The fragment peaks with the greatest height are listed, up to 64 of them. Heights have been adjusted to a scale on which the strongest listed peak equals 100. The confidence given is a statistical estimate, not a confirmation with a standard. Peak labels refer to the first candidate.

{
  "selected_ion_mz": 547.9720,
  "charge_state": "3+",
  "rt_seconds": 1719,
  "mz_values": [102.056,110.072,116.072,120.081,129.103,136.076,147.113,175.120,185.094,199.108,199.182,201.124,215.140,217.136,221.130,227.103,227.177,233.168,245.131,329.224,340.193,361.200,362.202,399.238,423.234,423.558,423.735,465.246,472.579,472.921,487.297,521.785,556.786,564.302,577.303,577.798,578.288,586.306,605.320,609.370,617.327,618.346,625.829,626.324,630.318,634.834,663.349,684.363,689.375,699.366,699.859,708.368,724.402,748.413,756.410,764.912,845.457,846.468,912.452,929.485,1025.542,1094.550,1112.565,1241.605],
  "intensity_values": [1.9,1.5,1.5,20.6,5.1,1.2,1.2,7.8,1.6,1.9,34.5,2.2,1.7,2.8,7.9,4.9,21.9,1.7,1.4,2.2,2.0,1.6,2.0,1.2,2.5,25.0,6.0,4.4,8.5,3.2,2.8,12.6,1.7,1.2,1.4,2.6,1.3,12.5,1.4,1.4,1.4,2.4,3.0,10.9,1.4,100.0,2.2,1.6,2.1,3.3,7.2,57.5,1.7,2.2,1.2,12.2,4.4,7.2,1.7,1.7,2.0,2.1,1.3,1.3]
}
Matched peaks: y1 +R at 175.120 | y8 at 929.485 | y8^2 at 465.246 | y9^2 +L at 521.785 | y10^2 +E at 586.306 | y11^2 +P at 634.834 | y11^3 at 423.558 | y12^2 +F at 708.368 | y12^3 at 472.579 | y13^2 +L at 764.912 | b2 +LL at 227.177 | y8-NH3 at 912.452 | y9-NH3 at 1025.542 | y10-H2O^2 at 577.303 | y10-NH3^2 at 577.798 | y11-H2O^2 at 625.829 | y11-NH3^2 at 626.324 | y12-H2O^2 at 699.366 | y12-NH3^2 at 699.859 | a2 at 199.182 | internal PE-CO at 199.108 | internal LS at 201.124 | internal FP-CO at 217.136 | internal PE at 227.103 | internal FP at 245.131 | internal PELSHV at 663.349 | imm E at 102.056 | imm H at 110.072 | imm F at 120.081
Peptide call: LLFPELSHVMGSRR
Estimated probability: 0.99
Mods: none
Chemical formula: C73H120N22O19S
Theoretical neutral mass: 1640.8821 Da
Error: +7.4 ppm
Intensity explained: 82%
Bond coverage: 7 of 13
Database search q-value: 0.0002
Order taken from the database: S7-R13

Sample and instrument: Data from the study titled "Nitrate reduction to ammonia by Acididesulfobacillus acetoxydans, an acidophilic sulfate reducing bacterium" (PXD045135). Origin (species): Acididesulfobacillus acetoxydans. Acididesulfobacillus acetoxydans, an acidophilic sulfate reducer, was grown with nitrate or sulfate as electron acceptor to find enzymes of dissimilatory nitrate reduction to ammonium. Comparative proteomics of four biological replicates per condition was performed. Experimental condition: strain: DSM 29876; material: cells; medium: anoxic basal medium with glycerol and yeast extract; time: mid-exponential phase; treatment: nitrate as electron acceptor (20 mM nitrate). The enzyme used for digestion was trypsin. MS/MS on Orbitrap Exploris 480, fragmentation by HCD.